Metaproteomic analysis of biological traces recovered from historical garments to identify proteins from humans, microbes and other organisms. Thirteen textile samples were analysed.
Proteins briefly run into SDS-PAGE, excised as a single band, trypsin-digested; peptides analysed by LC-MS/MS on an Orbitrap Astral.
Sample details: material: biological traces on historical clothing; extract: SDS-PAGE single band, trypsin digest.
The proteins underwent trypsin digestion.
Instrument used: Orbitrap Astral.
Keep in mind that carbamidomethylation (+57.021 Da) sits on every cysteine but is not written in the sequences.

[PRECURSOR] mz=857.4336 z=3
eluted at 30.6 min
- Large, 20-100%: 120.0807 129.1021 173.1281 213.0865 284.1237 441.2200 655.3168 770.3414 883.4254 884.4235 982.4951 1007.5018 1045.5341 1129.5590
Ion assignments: 441.2200 [y3 +HER]; 655.3168 [y5 +VD]; 770.3414 [y6 +D]; 883.4254 [y7 +I]; 982.4951 [y8 +V]; 1129.5590 [y9 +F]; 1045.5341 [b11]; 173.1281 [a2]; 213.0865 [int(PD)]; 284.1237 [int(PDA)]; 120.0807 [Imm-F]; 884.4235 [y7 isotope]
What it could be:
* SLGGIKDM[Oxidation]GGLPDALFVIDVDHER | 90%
Mass error: -2.2 ppm
Intensity explained: 91%
Bonds covered: 7 of 23
Stretches of unproven order: S1-L11, P12-L15, V20-D21, H22-R24